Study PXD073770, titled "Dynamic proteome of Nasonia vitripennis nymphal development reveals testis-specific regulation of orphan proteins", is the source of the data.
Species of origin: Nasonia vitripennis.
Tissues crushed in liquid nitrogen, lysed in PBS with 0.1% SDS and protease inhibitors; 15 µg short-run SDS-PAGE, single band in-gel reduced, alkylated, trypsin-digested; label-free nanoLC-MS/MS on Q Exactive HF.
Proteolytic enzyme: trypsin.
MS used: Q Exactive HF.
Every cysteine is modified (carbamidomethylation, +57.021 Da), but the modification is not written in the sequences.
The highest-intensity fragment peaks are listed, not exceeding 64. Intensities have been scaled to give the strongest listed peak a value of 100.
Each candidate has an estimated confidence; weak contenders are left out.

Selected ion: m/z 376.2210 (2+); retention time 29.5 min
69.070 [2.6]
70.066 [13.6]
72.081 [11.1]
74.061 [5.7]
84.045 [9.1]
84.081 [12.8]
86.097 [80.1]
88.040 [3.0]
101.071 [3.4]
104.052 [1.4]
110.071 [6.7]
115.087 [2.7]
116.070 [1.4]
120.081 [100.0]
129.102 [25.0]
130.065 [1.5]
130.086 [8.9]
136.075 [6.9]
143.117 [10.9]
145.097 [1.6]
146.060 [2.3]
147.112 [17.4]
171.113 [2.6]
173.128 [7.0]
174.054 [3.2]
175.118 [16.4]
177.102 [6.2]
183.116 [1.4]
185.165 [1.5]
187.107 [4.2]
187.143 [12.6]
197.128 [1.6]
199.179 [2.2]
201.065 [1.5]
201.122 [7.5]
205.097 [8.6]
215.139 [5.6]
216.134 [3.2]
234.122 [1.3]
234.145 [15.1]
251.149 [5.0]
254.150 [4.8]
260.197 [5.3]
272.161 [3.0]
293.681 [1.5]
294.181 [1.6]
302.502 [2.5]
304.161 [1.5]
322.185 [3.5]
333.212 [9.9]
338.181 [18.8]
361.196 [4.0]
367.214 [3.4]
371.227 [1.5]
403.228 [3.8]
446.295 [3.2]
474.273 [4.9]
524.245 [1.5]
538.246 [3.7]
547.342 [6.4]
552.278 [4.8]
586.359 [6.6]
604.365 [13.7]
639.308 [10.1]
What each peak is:
ion	m/z
imm V	72.08
imm T	74.06
imm K-17	84.08
imm L/I	86.10
imm F	120.08
y1-18	129.10
y1-17	130.09
y1	147.11
a2	177.10
internal VS	187.11
b2	205.10
y4-17^2	215.14
y2-18	216.13
y2	234.15
internal GTI-18	254.15
internal GTI	272.16
y6-18^2	293.68
y3	333.21
parent-18^2	367.21
internal GTIV	371.23
y4	446.30
y5	547.34
y6-18	586.36
y6	604.37
Sequences that fit:
  FGTIVSK 0.99
Modifications: none; Molecular formula: C35H58N8O10; Monoisotopic mass: 750.4276 Da; Precursor mass error: -0.2 ppm; Explained intensity: 65%; Backbone bonds with an ion: 6 of 6; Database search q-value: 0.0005; From protein: Eukaryotic translation initiation factor 3 subunit B (A0A7M7GFP2); Position in protein: 86-92; Species: Nasonia vitripennis; Order not fixed by the main ion series: none